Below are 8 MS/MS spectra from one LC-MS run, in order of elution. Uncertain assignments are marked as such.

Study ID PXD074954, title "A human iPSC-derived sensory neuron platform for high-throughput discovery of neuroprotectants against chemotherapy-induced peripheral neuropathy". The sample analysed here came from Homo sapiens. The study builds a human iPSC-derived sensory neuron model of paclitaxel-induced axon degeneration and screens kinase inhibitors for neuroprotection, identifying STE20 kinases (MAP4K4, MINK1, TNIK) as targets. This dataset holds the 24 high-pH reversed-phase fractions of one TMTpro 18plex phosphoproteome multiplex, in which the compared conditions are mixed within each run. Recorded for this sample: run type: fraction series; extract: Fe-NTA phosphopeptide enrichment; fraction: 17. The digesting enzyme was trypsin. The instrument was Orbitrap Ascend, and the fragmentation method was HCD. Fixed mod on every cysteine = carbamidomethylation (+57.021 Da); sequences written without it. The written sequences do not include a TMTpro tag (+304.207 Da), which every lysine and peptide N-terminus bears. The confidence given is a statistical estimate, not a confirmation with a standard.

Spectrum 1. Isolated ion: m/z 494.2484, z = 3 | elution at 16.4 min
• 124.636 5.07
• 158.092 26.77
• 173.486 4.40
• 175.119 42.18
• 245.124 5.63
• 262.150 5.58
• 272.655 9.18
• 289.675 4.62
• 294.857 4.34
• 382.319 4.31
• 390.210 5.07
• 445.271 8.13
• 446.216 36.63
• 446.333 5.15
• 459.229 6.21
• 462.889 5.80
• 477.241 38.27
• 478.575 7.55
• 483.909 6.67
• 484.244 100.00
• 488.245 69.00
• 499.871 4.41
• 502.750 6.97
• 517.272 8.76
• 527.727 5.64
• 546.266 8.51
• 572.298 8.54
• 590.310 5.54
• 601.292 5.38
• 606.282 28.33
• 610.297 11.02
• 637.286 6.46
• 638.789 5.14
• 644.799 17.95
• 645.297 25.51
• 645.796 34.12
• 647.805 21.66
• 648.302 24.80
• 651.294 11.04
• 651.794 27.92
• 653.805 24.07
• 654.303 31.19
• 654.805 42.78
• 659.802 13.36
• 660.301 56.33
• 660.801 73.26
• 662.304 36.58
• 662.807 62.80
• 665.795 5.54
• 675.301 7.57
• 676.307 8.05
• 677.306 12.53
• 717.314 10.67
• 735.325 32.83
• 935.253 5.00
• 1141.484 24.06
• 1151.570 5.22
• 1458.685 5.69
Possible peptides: {"S(-18.01)SEREESQSR": "45%", "SS(-18.01)EREESQSR": "45%", "none of these": "10%"}
Positional isomers that this scan does not fully resolve.
Marked peaks for the leading candidate: {"y1+": 175.119, "y2+": 262.150, "y3+": 390.210, "y4+": 477.241, "y5+": 606.282, "y6+": 735.325, "y7++": 446.216, "b3+": 590.310, "b6++": 502.750, "b7++": 546.266, "b8++": 610.297, "b9++": 653.805, "y1-NH3+": 158.092, "y2-NH3+": 245.124, "y4-H2O+": 459.229, "y6-H2O+": 717.314, "b3-H2O+": 572.298, "b8-H2O++": 601.292, "b9-NH3++": 645.297, "precursor-H2O+++": 488.245, "b9-NH3++ M+1": 645.796, "b9++ M+1": 654.303, "b9++ M+2": 654.805}

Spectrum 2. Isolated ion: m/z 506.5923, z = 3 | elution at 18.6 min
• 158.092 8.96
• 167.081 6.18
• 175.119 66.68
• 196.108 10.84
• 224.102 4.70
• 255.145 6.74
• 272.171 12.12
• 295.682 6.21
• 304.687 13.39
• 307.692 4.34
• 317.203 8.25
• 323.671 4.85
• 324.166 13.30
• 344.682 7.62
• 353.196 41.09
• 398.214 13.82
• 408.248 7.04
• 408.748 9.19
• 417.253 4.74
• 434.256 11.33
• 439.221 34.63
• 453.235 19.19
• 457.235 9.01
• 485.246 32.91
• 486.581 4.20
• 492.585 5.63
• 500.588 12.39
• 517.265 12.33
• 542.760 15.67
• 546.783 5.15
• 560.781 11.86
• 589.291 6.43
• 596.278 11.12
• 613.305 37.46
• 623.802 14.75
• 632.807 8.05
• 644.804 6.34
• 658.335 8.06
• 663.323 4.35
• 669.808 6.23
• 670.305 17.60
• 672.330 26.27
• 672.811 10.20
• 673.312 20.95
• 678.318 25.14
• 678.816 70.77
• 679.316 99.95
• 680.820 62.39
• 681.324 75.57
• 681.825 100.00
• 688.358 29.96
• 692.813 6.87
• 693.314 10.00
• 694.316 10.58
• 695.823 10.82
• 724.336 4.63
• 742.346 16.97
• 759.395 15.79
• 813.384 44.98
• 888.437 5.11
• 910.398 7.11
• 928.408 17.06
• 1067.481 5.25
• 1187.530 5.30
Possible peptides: {"ERDAEQSGS(-18.01)PR": "90%"}
Order taken from the database: none
Marked peaks: {"y1+": 175.119, "y2+": 272.171, "y4+": 398.214, "y5+": 485.246, "y6+": 613.305, "y7+": 742.346, "y8+": 813.384, "y9+": 928.408, "y10++": 542.760, "b1+": 434.256, "b2++": 295.682, "b3++": 353.196, "b5++": 453.235, "b6++": 517.265, "b7++": 560.781, "b8++": 589.291, "b9++": 623.802, "b10++": 672.330, "y1-NH3+": 158.092, "y2-NH3+": 255.145, "y3-NH3+": 324.166, "y6-NH3+": 596.278, "y7-H2O+": 724.336, "y9-H2O+": 910.398, "y10-NH3+": 1067.481, "b3-NH3+": 688.358, "b3-NH3++": 344.682, "b4-NH3+": 759.395, "b5-NH3+": 888.437, "b10-H2O++": 663.323, "precursor-H2O+++": 500.588, "internal S(-18.01)P": 167.081, "internal GS(-18.01)P": 224.102}

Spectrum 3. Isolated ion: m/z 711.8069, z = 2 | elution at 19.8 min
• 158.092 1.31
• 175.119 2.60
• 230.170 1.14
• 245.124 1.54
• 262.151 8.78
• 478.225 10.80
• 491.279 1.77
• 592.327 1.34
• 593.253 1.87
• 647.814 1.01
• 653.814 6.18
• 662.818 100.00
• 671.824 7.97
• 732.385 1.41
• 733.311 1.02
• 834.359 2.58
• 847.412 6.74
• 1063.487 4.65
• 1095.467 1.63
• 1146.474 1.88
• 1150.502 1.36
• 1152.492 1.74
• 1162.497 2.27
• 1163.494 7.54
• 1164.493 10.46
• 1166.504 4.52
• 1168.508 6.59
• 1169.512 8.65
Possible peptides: {"GETAS(+79.97)DSESR": "99%"}
Order taken from the database: G1-E2, A4-S5, S7-E8
Marked peaks: {"y1+": 175.119, "y2+": 262.151, "y4+": 478.225, "y5+": 593.253, "b2+": 491.279, "b3+": 592.327, "y1-NH3+": 158.092, "y2-NH3+": 245.124, "y7-H3PO4+": 733.311, "y8-H3PO4+": 834.359, "b5-H3PO4+": 732.385, "b6-H3PO4+": 847.412, "b8-H3PO4+": 1063.487, "precursor-H3PO4++": 662.818}

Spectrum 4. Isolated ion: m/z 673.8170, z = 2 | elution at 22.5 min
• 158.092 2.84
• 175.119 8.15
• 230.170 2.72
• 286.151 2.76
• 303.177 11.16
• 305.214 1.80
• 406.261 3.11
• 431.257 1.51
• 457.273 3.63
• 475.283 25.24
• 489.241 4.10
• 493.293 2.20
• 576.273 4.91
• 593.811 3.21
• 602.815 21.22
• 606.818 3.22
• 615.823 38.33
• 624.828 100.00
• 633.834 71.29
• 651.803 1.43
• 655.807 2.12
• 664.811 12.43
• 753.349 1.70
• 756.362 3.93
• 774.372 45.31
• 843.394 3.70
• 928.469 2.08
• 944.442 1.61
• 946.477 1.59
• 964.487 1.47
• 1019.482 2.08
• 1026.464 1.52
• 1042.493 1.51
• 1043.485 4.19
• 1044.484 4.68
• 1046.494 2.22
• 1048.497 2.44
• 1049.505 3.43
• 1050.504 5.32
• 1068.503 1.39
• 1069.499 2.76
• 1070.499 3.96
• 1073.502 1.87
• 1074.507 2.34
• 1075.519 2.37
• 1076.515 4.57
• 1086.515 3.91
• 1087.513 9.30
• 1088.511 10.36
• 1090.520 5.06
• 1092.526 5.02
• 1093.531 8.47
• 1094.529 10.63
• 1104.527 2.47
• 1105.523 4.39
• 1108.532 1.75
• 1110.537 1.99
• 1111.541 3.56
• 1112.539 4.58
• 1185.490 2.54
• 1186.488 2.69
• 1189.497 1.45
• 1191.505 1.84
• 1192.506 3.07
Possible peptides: {"TS(+79.97)PTSGEGAR": "98%"}
Order taken from the database: P3-T4, G6-E7, G8-A9
Marked peaks: {"y1+": 175.119, "y3+": 303.177, "y5+": 489.241, "y6+": 576.273, "y8+": 774.372, "b1+": 406.261, "y1-NH3+": 158.092, "y3-NH3+": 286.151, "y8-H2O+": 756.362, "y9-H3PO4+": 843.394, "b2-H3PO4+": 475.283, "b4-H2O+": 753.349, "b7-H3PO4+": 946.477, "precursor-H3PO4++": 624.828, "precursor-H2O++": 664.811, "cleaved tag": 305.214}

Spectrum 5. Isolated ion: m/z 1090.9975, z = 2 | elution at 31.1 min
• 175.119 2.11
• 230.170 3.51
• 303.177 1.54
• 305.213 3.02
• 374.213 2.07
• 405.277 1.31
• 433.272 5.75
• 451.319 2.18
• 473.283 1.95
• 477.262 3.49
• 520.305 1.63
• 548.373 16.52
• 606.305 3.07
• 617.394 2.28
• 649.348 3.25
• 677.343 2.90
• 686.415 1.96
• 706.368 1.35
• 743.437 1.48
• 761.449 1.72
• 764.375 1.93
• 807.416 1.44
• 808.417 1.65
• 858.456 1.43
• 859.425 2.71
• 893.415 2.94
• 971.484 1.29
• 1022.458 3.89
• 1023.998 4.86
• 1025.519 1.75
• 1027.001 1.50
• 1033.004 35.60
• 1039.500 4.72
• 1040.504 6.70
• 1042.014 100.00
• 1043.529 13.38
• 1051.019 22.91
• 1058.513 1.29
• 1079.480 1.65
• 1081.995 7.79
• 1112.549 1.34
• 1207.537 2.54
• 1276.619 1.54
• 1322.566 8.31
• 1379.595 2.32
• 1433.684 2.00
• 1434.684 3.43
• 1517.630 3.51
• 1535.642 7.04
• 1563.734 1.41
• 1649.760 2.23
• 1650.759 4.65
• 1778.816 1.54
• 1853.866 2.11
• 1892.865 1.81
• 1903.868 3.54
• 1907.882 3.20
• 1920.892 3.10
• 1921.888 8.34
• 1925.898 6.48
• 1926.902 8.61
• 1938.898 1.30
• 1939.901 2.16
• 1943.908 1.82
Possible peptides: {"QSEGTYSPS(+79.97)QQ(+0.98)EVAGAR isolated at M+1": "45%", "QSEGTYSPS(+79.97)Q(+0.98)QEVAGAR isolated at M+1": "45%", "GDEASEEGQNGS(+79.97)SPK isolated at M+1": "5%"}
Marked peaks for the leading candidate: {"y1+": 175.119, "y3+": 303.177, "y4+": 374.213, "y5+": 473.283, "y8+": 859.425, "b1+": 433.272, "b2+": 520.305, "b3+": 649.348, "b4+": 706.368, "b5+": 807.416, "b7-H2O+": 1039.500, "b16-H3PO4+": 1907.882, "a1+": 405.277, "cleaved tag": 305.213, "b5+ M+1": 808.417, "b7-H2O+ M+1": 1040.504}

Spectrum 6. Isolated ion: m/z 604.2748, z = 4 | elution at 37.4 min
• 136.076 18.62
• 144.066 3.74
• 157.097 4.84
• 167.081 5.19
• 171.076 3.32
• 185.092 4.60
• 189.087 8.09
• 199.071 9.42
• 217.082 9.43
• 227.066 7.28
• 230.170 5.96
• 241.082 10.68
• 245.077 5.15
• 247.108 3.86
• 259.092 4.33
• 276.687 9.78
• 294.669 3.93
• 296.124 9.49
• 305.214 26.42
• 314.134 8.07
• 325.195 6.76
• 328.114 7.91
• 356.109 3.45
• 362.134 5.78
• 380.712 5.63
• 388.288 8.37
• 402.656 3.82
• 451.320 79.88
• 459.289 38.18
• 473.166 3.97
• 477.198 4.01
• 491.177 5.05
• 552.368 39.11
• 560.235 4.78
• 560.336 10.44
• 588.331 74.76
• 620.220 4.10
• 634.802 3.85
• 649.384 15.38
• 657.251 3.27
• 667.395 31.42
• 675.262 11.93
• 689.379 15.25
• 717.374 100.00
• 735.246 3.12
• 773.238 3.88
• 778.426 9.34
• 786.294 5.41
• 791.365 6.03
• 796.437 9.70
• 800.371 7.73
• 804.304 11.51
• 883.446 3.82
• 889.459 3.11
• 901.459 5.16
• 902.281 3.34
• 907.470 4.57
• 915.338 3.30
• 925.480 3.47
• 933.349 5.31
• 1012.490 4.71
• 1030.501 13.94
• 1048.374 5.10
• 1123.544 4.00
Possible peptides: {"PGEEPSEYT(+79.97)DEEDTK": "95%"}
Order taken from the database: P1-G2, P5-S6, Y8-D10
Marked peaks: {"y1+": 451.320, "y2+": 552.368, "y2++": 276.687, "y3+": 667.395, "y4+": 796.437, "y5+": 925.480, "b2+": 459.289, "b3+": 588.331, "b4+": 717.374, "b6+": 901.459, "b7+": 1030.501, "y3-H2O+": 649.384, "y3-H2O++": 325.195, "y4-H2O+": 778.426, "y5-H2O+": 907.470, "y7-H3PO4+": 1123.544, "y11-H3PO4++": 800.371, "b6-H2O+": 883.446, "b7-H2O+": 1012.490, "a3+": 560.336, "a4+": 689.379, "internal PS-CO": 157.097, "internal PS-H2O": 167.081, "internal PS": 185.092, "internal SE-CO": 189.087, "internal SE-H2O": 199.071, "internal SE": 217.082, "internal DE-H2O": 227.066, "internal EE-H2O": 241.082, "internal DE": 245.077, "internal EE": 259.092, "internal EPS-H2O": 296.124, "internal EPS": 314.134, "internal PSEY": 477.198, "internal PSEYT(+79.97)D": 773.238, "Y immonium": 136.076, "cleaved tag": 305.214}

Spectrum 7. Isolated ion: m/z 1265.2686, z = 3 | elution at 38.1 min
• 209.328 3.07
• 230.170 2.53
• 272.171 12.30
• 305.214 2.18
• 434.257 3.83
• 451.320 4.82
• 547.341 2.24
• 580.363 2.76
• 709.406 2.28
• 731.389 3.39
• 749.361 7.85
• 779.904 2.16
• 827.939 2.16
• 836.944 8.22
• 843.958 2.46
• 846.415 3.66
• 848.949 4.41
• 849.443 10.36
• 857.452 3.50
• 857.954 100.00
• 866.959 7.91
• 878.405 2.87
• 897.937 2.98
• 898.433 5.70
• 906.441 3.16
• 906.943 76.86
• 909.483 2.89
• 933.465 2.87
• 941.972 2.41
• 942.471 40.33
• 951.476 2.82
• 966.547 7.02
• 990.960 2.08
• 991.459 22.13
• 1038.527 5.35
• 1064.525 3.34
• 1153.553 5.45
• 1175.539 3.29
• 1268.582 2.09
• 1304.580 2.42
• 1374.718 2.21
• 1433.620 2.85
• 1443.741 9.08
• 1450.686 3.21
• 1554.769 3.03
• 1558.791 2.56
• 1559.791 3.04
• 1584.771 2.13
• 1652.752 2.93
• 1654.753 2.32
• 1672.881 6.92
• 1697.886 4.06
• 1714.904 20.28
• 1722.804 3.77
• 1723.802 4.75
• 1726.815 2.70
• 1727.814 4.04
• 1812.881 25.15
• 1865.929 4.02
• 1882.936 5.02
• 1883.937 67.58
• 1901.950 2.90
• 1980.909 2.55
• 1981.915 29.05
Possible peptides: no confident match

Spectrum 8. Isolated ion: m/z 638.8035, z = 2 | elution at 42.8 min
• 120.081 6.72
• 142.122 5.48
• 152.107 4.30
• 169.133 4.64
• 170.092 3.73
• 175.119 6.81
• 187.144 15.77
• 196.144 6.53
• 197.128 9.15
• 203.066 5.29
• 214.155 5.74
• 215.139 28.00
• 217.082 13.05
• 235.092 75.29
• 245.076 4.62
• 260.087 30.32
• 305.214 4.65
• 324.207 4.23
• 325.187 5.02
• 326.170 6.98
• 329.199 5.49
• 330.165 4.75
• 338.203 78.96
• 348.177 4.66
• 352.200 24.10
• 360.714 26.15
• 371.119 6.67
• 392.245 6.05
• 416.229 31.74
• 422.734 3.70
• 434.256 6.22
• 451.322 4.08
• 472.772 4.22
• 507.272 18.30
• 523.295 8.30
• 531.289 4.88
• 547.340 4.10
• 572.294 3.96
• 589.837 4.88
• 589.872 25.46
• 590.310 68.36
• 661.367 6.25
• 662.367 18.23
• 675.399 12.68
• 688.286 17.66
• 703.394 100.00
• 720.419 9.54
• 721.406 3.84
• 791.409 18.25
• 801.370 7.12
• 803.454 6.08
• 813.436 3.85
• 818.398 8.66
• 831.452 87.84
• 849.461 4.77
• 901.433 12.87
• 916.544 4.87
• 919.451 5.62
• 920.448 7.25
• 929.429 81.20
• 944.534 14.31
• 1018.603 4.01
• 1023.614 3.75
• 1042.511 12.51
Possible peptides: {"SDT(+79.97)LQITD": "99%"}
Order taken from the database: T7-D8
Marked peaks: {"y2+": 235.092, "y3+": 348.177, "b1+": 392.245, "b2+": 507.272, "b3+": 688.286, "b4+": 801.370, "b5+": 929.429, "b6+": 1042.511, "y2-H2O+": 217.082, "y3-H2O+": 330.165, "y5-NH3+": 572.294, "b3-H3PO4+": 590.310, "b4-H3PO4+": 703.394, "b5-H3PO4+": 831.452, "b6-H3PO4+": 944.534, "a5+": 901.433, "internal IT-CO": 187.144, "internal IT-H2O": 197.128, "internal IT": 215.139, "cleaved tag": 305.214}